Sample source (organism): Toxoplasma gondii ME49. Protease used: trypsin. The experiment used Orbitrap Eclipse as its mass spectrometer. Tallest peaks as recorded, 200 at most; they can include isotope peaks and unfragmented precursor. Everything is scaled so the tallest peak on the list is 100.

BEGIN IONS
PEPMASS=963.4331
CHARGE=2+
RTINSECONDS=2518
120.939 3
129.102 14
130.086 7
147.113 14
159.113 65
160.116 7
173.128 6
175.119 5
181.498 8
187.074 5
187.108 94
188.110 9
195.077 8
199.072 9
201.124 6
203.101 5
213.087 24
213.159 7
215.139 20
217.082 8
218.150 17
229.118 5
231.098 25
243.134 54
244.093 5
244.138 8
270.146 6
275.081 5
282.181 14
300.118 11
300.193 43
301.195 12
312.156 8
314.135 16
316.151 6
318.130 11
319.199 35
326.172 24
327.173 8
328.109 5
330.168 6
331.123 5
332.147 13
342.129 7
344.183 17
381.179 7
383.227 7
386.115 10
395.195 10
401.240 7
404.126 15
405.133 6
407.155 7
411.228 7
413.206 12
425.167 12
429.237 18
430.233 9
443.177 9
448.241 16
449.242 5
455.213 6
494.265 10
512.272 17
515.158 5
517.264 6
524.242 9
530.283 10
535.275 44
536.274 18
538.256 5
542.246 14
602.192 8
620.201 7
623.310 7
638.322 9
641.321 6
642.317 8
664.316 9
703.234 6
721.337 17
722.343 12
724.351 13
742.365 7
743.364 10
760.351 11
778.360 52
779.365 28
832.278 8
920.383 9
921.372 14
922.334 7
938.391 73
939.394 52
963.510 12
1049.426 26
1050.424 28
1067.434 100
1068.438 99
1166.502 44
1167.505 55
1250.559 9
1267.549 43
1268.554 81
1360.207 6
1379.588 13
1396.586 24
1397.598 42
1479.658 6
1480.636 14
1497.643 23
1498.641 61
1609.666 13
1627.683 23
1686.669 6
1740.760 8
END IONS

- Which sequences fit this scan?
  SVLETETVEC[Carbamidomethyl]GGESETAK [99%]

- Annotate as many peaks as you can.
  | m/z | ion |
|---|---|
| 1067.434 | y10+ |
| 1068.438 | y10+ iso1 |
| 187.108 | b2+ |
| 938.391 | y9+ |
| 159.113 | a2+ |
| 1167.505 | y11+ iso1 |
| 243.134 | internal LE |
| 939.394 | y9+ iso1 |
| 778.360 | y8+ |
| 535.275 | y5+ |
| 1166.502 | y11+ |
| 1267.549 | y12+ |
| 300.193 | b3+ |
| 319.199 | y3+ |
| 1050.424 | y10-H2O+ iso1 |
| 779.365 | y8+ iso1 |
| 1049.426 | y10-H2O+ |
| 231.098 | internal ET |
| 1396.586 | y13+ |
| 326.172 | internal LET-H2O |
| 213.087 | internal ET-H2O |
| 1497.643 | y14+ |
| 215.139 | internal LE-CO |
| 429.237 | b4+ |
| 536.274 | y5+ iso1 |
| 218.150 | y2+ |
| 721.337 | y7+ |
| 512.272 | b5-H2O+ |
| 344.183 | internal LET |
| 448.241 | y4+ |
| 314.135 | internal TET-H2O |
| 404.126 | internal EC[Carbamidomethyl]GG |
| 282.181 | b3-H2O+ |
| 147.113 | y1+ |
| 129.102 | y1-H2O+ |
| 921.372 | y9-NH3+ |
| 332.147 | internal TET |
| 1609.666 | y15-NH3+ |
| 301.195 | b3+ iso1 |
| 722.343 | y7+ iso1 |
| 300.118 | internal SET-H2O |
| 318.130 | internal SET |
| 760.351 | y8-H2O+ |
| 530.283 | b5+ |
| 664.316 | y6+ |
| 430.233 | y4-H2O+ |
| 188.110 | b2+ iso1 |
| 199.072 | internal ES-H2O |
| 920.383 | y9-H2O+ |
| 312.156 | internal ETV-H2O |
| 244.138 | internal LE iso1 |
| 217.082 | internal ES |
| 327.173 | internal LET-H2O iso1 |
| 742.365 | b7-H2O+ |
| 130.086 | y1-NH3+ |
| 411.228 | b4-H2O+ |
| 401.240 | a4+ |
| 213.159 | internal VL |
| 160.116 | a2+ iso1 |
| 641.321 | b6-H2O+ |
| 517.264 | y5-H2O+ |
| 405.133 | internal EC[Carbamidomethyl]GG iso1 |
| 330.168 | internal ETV |
| 201.124 | y2-NH3+ |
| 331.123 | internal GGES |
| 449.242 | y4+ iso1 |
| 187.074 | internal GE |
| 244.093 | internal GGE |
| 275.081 | internal C[Carbamidomethyl]GG |
| 229.118 | internal VE |